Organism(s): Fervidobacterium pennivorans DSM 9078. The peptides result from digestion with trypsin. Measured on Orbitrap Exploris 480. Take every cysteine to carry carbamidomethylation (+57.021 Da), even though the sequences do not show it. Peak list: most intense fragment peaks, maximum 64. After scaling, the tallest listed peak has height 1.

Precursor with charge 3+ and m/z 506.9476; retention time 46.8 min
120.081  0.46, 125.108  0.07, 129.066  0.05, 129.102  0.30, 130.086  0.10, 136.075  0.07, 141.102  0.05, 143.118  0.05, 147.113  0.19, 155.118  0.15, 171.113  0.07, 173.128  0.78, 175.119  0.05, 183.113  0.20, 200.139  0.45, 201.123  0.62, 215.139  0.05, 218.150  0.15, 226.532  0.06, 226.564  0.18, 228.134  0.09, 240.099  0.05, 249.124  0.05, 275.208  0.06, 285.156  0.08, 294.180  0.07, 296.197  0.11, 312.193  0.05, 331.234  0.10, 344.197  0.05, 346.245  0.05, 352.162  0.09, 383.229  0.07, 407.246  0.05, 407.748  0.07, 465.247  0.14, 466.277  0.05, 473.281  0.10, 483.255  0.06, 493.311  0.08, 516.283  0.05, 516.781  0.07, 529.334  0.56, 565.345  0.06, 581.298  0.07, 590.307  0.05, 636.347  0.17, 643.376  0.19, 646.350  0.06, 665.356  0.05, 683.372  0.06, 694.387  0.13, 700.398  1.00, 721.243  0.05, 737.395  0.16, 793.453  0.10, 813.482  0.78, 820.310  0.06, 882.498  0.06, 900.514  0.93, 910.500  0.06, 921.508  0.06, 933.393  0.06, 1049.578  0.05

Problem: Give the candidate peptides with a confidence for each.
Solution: NIIEQQVEVYRK 0.99

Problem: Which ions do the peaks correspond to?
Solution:
mz,ion
147.113,y(1) +K
466.277,y(3) +YR
565.345,y(4) +V
694.387,y(5) +E
793.453,y(6) +V
921.508,y(7) +Q
1049.578,y(8) +Q
646.350,y(10)++ +IE
228.134,b(2) +NI
129.102,y(1)-H2O
130.086,y(1)-NH3
516.283,y(8)-H2O++
516.781,y(8)-NH3++
581.298,b(5)-NH3
200.139,a(2)
136.075,imm Y
Likely co-fragmented peptide: LSLGNPTIAK (2+), giving b(2) 201.123, y(2) 218.150, y(3) 331.234, y(5) 529.334, y(6) 643.376, b(7) 683.372, y(7) 700.398, y(8) 813.482, y(9) 900.514